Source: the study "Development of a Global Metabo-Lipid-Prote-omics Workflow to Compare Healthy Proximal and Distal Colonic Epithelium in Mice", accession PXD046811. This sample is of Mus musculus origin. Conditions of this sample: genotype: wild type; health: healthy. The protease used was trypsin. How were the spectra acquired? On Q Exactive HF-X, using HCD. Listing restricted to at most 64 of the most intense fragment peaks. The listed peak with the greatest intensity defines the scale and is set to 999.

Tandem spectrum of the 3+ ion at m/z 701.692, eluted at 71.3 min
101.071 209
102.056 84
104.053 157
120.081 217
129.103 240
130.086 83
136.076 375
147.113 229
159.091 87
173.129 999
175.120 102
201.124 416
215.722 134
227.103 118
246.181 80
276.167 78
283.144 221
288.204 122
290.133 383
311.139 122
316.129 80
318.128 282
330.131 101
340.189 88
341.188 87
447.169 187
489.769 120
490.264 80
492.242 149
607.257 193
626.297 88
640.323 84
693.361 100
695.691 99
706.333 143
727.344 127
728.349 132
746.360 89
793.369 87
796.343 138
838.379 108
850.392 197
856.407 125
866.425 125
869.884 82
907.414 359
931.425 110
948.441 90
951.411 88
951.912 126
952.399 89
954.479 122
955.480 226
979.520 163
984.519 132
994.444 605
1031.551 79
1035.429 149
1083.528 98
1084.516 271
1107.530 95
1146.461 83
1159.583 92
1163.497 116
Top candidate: QTEGKIPELLSGGSVDSETR
Reliability: high
Other contenders: n/a
PTMs: none
Elemental formula: C87H147N25O35
Intensity explained: 27%
Cleavages seen: 9 of 19
Order not fixed by the main ion series: Q1-L9, V15-D16, S17-E18
Fragment ions: 101.07 = a(1)+, 102.06 = immonium E, 175.12 = y(1)+, 276.17 = y(2)+, 318.13 = int(SET), 340.19 = int(IPE), 489.77 = b(9)-H2O++, 490.26 = b(9)-NH3++, 492.24 = y(4)+, 695.69 = precursor-H2O+++, 706.33 = y(6)+, 793.37 = y(7)+, 850.39 = y(8)+, 866.43 = b(8)-NH3+, 907.41 = y(9)+, 994.44 = y(10)+, 1107.53 = y(11)+